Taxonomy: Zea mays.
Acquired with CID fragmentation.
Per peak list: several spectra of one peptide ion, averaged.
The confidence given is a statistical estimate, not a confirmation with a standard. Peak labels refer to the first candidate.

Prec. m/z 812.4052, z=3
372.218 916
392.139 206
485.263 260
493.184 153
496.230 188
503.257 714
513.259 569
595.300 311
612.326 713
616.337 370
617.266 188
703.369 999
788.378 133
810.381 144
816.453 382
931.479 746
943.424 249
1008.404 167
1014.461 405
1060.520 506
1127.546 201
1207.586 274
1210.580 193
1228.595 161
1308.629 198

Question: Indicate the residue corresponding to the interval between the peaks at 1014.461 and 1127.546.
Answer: Taking the difference yields 113.085, in agreement with leucine or isoleucine (L/I), residue mass 113.084.

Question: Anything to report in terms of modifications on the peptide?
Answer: Negative.

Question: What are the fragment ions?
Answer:
703.369	y6+
372.218	y3+
931.479	y8+
503.257	y4+
612.326	b6+
513.259	b5+
1060.520	y9+
1014.461	b10+
816.453	y7+
616.337	y5+
595.300	b6-NH3+
1207.586	y10+
485.263	a5+
943.424	b9+
392.139	int(FED)
1127.546	b11+
1308.629	y11+
1210.580	b12-H2O+
496.230	b5-NH3+
1228.595	b12+
493.184	int(TFED)
810.381	b8-H2O+

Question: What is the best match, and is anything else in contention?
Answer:
  AVDNLVSEDALTFEDLSIMPQK	0.99

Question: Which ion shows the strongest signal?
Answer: The ion observed at m/z 703.369 is y6+. It represents the last 6 residues (SIMPQK), charge 1+.